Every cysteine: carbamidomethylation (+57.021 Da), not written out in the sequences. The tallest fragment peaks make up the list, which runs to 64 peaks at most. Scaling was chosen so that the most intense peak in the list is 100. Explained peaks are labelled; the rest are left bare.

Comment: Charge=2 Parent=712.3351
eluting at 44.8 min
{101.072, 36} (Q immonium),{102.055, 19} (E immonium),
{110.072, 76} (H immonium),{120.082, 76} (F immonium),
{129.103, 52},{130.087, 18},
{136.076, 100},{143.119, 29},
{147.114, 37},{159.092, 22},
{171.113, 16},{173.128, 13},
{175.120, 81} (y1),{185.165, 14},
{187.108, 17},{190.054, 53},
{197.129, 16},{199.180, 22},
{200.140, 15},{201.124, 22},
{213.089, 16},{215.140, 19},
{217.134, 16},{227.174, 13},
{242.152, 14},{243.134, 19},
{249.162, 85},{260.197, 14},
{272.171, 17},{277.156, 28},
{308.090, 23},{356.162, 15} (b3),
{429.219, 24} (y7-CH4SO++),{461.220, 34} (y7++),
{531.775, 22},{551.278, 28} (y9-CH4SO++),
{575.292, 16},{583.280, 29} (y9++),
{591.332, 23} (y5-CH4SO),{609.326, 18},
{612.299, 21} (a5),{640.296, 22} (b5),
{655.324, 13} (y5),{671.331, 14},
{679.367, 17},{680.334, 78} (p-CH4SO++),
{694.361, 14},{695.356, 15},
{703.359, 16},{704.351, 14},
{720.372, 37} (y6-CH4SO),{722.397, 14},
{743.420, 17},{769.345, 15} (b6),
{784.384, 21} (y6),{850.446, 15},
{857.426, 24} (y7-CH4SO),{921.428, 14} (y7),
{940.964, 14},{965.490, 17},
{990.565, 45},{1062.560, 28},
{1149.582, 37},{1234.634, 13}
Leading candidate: [Gln->pyro-Glu]-QFPFHEM[Oxidation]FVSR [0.99]
Modified residues: cyclisation to pyroglutamate on the N-terminus and oxidation on M7; Theoretical neutral mass: 1422.6391 Da; Mass error: +11.6 ppm; Share of listed intensity explained: 39%; Bonds covered: 6 of 10; Species: Homo sapiens; Neutral mass: 1422.656 Da; Residues whose order the peaks leave open: Q1-F2, M7-S10

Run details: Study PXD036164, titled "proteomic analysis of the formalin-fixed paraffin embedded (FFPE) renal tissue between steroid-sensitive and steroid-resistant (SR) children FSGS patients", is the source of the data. Organism: Homo sapiens. Sample conditions: material: kidney biopsy, formalin-fixed paraffin-embedded; clinical group: focal segmental glomerulosclerosis (children). Protein digestion was performed with trypsin. Spectra from Q Exactive HF, fragmentation method HCD.